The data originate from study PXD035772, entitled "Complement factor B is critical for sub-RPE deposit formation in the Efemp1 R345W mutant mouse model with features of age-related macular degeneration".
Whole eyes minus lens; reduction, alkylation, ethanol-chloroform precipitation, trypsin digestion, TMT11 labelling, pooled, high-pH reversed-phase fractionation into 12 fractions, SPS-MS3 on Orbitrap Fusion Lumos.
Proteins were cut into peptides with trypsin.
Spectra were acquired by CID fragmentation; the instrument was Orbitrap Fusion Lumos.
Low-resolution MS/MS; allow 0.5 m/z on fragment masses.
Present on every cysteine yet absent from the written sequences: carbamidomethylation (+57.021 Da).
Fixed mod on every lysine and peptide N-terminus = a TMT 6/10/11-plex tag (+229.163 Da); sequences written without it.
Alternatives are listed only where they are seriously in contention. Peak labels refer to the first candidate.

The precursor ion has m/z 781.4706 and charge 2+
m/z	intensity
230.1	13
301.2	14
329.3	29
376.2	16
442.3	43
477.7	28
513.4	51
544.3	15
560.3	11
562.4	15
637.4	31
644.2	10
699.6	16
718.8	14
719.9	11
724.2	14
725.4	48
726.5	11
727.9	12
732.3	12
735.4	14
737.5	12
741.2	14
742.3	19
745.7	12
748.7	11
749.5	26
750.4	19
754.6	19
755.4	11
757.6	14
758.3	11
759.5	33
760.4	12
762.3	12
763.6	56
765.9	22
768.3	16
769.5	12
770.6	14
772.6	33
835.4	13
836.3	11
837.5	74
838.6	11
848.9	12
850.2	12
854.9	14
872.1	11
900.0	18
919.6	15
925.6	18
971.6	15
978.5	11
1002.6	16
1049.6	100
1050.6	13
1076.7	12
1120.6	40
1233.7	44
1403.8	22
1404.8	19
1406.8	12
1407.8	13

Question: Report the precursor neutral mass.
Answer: Neutral mass = 2 × (m/z − 1.00728) = 1560.927 Da.

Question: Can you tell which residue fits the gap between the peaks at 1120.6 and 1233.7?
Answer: The observed gap, 113.1, agrees with the residue mass of leucine or isoleucine (L/I), 113.1.

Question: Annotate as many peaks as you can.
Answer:
a1 301.2
b1 329.3
y1 376.2
b2 442.3
b3 513.4
y3-H2O 562.4
y4 637.4
b5 725.4
b5 M+1 726.5
y5 750.4
precursor-H2O++ 772.6
y6 837.5
y6 M+1 838.6
b7 925.6
y8 1049.6
y8 M+1 1050.6
y9 1120.6
y10 1233.7

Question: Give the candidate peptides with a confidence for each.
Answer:
#1 VIAPDSIGFGK (prob. 99%)

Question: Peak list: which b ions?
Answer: b1, b2, b3, b5 and b7.

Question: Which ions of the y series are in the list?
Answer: y1, y4, y5, y6, y8, y9 and y10.

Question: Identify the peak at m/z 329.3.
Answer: m/z 329.3 is b1: the first residue (V), charge 1+.

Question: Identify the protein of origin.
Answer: Transforming growth factor beta receptor type 3 (Tgfbr3, O88393), residues 296 to 306.